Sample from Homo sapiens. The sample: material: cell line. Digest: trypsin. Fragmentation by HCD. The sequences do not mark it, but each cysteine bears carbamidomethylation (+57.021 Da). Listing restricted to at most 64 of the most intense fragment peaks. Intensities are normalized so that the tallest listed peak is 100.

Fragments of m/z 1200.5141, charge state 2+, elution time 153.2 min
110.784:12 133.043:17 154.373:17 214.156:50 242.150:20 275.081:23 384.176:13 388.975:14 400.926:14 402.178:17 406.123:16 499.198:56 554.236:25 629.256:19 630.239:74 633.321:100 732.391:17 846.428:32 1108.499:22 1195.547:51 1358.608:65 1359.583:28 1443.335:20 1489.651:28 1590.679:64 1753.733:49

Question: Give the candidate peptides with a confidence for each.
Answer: QICNMYTMYSMMNVGQTAEK (99%)

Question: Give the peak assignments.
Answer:
633.321 y6
630.239 b5-NH3
1358.608 y12
1590.679 y14
499.198 b4-NH3
1195.547 y11
214.156 a2
1753.733 y15
846.428 y8
1489.651 y13
275.081 internal CN
1108.499 y10
242.150 b2
629.256 b5-H2O
133.043 imm(C(cam))
402.178 b3
732.391 y7
406.123 internal CNM
384.176 b3-H2O

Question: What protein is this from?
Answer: Nucleus accumbens-associated protein 1 (NACC1, Q96RE7), residues 299 to 318.